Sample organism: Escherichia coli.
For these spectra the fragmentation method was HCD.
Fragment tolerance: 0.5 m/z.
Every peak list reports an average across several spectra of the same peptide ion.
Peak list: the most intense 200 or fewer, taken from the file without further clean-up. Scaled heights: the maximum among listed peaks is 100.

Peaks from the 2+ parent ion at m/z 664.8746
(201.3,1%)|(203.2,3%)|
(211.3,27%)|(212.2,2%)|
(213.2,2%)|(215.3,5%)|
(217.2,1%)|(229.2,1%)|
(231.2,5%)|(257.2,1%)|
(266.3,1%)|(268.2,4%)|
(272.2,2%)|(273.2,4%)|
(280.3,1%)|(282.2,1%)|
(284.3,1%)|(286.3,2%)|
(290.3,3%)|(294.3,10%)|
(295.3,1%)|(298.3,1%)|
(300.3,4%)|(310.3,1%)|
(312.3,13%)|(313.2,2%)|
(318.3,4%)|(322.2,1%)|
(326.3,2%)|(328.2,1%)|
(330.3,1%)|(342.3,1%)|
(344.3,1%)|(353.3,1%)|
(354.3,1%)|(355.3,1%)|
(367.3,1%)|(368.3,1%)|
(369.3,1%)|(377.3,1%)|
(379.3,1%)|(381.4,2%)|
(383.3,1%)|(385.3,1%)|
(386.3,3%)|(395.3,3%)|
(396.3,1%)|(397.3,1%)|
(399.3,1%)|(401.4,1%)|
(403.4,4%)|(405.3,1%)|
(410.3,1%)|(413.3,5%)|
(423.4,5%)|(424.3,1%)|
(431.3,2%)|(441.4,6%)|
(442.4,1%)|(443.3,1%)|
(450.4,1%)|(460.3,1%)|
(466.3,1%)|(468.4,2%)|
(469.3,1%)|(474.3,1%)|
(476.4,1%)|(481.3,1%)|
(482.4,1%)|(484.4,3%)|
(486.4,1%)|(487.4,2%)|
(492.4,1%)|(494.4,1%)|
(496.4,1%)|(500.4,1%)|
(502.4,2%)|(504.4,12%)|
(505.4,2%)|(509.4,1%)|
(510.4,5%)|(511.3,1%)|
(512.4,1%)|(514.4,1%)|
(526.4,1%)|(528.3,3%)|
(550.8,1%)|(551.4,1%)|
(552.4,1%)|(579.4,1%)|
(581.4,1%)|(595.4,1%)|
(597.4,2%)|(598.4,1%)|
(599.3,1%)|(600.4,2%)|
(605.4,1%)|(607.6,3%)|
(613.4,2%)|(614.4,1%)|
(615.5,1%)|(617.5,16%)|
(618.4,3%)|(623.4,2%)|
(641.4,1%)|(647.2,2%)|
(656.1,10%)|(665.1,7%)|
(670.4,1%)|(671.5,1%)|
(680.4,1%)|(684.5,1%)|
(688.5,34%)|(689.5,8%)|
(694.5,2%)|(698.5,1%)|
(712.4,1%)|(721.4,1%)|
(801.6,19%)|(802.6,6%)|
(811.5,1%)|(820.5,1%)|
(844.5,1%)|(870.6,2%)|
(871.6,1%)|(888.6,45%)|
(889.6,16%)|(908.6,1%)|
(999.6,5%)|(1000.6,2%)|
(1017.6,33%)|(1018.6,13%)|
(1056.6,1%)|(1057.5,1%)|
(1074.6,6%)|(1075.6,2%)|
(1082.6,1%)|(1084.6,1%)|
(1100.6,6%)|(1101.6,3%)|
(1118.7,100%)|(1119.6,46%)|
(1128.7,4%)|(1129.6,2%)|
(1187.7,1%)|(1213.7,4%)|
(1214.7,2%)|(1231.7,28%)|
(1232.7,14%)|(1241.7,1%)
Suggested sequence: PLTESLALTIDR (confidence 99%)
Theoretical neutral mass: 1327.7347 Da
Explained intensity: 77%
Bonds covered: 10 of 11
Source protein: 2,3-bisphosphoglycerate-dependent phosphoglycerate mutase (gpmA, P62707)
Residues: 149-160
Residues whose order the peaks leave open: D11-R12
Interpreted peaks: y2 (290.3), y3 (403.4), y4 (504.4), y5 (617.5), y6 (688.5), y7 (801.6), y8 (888.6), y9 (1017.6), y10 (1118.7), y11 (1231.7), b2 (211.3), b3 (312.3), b4 (441.4), b5 (528.3), y2-H2O (272.2), y2-NH3 (273.2), y3-NH3 (386.3), y4-NH3 (487.4), y8-H2O (870.6), y9-H2O (999.6), y10-H2O (1100.6), y11-H2O (1213.7), b3-H2O (294.3), b4-H2O (423.4), b5-H2O (510.4), b6-H2O (623.4), a4 (413.3), a6 (613.4), prec-H2O²⁺ (656.1), b4-H2O+i (424.3), b4+i (442.4), y4+i (505.4), b5-H2O+i (511.3), y5+i (618.4), y6+i (689.5), y7+i (802.6), y8+i (889.6), y9-H2O+i (1000.6), y9+i (1018.6), y10+i (1119.6), y11+i (1232.7)